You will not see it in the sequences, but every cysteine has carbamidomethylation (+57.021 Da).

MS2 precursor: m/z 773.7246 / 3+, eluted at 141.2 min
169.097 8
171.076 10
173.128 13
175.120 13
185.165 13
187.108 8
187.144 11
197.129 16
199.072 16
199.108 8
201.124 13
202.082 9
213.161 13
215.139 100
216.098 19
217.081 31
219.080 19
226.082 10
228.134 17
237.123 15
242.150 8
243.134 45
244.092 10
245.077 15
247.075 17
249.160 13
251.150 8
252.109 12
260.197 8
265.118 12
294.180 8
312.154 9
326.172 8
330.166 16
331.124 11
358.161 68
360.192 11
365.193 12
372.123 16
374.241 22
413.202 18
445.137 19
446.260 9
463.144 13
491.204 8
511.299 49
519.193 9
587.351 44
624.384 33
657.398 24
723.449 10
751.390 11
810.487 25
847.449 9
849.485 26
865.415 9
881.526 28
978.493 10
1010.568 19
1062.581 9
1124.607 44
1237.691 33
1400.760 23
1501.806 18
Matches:
1. IEDMSELTYLNEASVLHNLK, very strong, 99%
Chemical formula: C101H163N25O35S
Protein match: Myosin-11 (nmy-1, Q20641)
Position in protein: 80-99
Taxon: Caenorhabditis elegans
Observed mass: 2318.152 Da
Peak labels:
169.097 8 int. SV-H2O
171.076 10 none
173.128 13 none
175.120 13 none
185.165 13 int. VL-CO
187.108 8 int. SV
187.144 11 none
197.129 16 none
199.072 16 int. SE-H2O
199.108 8 none
201.124 13 none
202.082 9 none
213.161 13 int. VL
215.139 100 a2
216.098 19 int. NE-CO
217.081 31 int. SE
219.080 19 int. MS
226.082 10 int. NE-H2O
228.134 17 int. LN
237.123 15 int. TY-CO
242.150 8 none
243.134 45 b2
244.092 10 int. NE
245.077 15 int. ED
247.075 17 int. DM
249.160 13 none
251.150 8 int. LH
252.109 12 int. HN
260.197 8 y2
265.118 12 int. TY
294.180 8 none
312.154 9 none
326.172 8 none
330.166 16 a3
331.124 11 none
358.161 68 b3
360.192 11 none
365.193 12 int. LHN
372.123 16 none
374.241 22 y3
413.202 18 none
445.137 19 none
446.260 9 none
463.144 13 none
491.204 8 none
511.299 49 y4
519.193 9 none
587.351 44 none
624.384 33 y5
657.398 24 none
723.449 10 y6
751.390 11 none
810.487 25 y7
847.449 9 none
849.485 26 none
865.415 9 none
881.526 28 y8
978.493 10 none
1010.568 19 y9
1062.581 9 none
1124.607 44 y10
1237.691 33 y11
1400.760 23 y12
1501.806 18 y13

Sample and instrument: Species in the dataset: Caenorhabditis elegans and Homo sapiens. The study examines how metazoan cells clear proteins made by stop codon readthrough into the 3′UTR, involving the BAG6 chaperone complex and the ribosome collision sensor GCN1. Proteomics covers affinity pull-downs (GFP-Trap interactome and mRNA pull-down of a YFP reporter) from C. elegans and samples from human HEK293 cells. Cleavage enzyme: trypsin. Peptides were fragmented with HCD and the spectra were recorded on Q Exactive HF.